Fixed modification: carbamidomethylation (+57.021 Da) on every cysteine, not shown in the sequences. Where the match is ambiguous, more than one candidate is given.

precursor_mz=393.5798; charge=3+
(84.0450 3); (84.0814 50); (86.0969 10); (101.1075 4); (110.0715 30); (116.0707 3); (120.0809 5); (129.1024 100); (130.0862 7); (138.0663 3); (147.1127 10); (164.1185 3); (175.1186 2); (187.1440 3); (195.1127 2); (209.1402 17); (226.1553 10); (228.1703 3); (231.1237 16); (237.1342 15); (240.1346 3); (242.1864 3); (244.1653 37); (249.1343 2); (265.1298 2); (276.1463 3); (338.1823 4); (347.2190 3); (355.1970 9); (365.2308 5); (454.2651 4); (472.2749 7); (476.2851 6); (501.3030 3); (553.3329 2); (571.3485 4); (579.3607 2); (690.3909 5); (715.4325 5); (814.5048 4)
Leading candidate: VKHVTLKEPK - firm, 99%
PTMs: none
Chemical formula: C54H95N15O14
Calculated monoisotopic mass: 1177.7183 Da
Explained intensity: 75%
Bonds covered: 6 of 9
Source protein: Beta-2-microglobulin (B2m, P07151)
Observed mass: 1177.718 Da
Fragment matches: y1 +K 147.1127, y2 +P 244.1653, y4 +KE 501.3030, y6 +TL 715.4325, y7 +V 814.5048, y8 2+ +H 476.2851, b2 +VK 228.1703, b3 +H 365.2308, y1-H2O 129.1024, y1-NH3 130.0862, y2-H2O 226.1553, y3-H2O 355.1970, b3-H2O 347.2190, internal HVT 338.1823, internal TLKE 472.2749, imm(E-H2O) 84.0450, imm(K-NH3) 84.0814, imm(L/I) 86.0969, imm(K) 101.1075, imm(H) 110.0715

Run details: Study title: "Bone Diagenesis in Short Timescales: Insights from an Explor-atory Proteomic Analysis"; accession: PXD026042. The sample was taken from Rattus rattus. Exploratory bottom-up proteomics of rat limb bones to see how post-mortem conditions affect bone protein decay over short forensic timescales. Whole carcasses and excised fleshed limbs were exposed on a plastic surface, and defleshed bones were buried in soil. Samples were retrieved at intervals over 28 weeks, with 0-week controls. The sample: material: limb bone; extract: acid-insoluble guanidine hydrochloride extract. The proteins had been digested by trypsin. Instrument: Q Exactive HF.